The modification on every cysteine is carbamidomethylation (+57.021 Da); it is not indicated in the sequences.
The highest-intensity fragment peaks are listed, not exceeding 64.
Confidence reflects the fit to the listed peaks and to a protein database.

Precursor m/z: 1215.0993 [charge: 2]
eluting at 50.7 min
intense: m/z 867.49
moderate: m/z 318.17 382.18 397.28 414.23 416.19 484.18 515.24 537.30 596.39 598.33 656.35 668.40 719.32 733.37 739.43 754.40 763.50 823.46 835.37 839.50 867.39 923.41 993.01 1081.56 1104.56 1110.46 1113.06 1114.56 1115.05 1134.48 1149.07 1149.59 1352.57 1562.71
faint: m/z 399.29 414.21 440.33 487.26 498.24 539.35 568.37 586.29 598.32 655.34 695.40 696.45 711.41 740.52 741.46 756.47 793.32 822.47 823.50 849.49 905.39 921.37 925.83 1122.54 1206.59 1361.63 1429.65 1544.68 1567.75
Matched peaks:
y3: 318.17
y7: 719.32
y9: 923.41
y13: 1352.57
y15: 1562.71
b4: 397.28
b7: 711.41
b9: 867.49
y9-18: 905.39
y15-18: 1544.68
b9-18: 849.49
a9: 839.50
prec-17^2: 1206.59
What it could be:
1) GLLIAQDGVPLNEADGFGDTQIAD, highly likely
Calculated monoisotopic mass: 2428.1758 Da
Explained intensity: 40%
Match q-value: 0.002
Protein: TonB dependent receptor (CCNA_03615, A0A0H3CDK2)
Position in protein: 119-142
Precursor neutral mass: 2428.184 Da
Specificity: one end was not made by the enzyme
Order not shown by the fragments: G1-I4, A5-D7, G8-V9, P10-L11, N12-D15, G16-F17, G18-Q21, I22-D24

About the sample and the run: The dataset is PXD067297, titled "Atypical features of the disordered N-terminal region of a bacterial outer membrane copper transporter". In terms of species, the sample is from Caulobacter vibrioides NA1000. Sample conditions: strain: NA1000; medium: PYE. The protein sample was treated with trypsin for digestion. Acquisition was done on timsTOF Pro.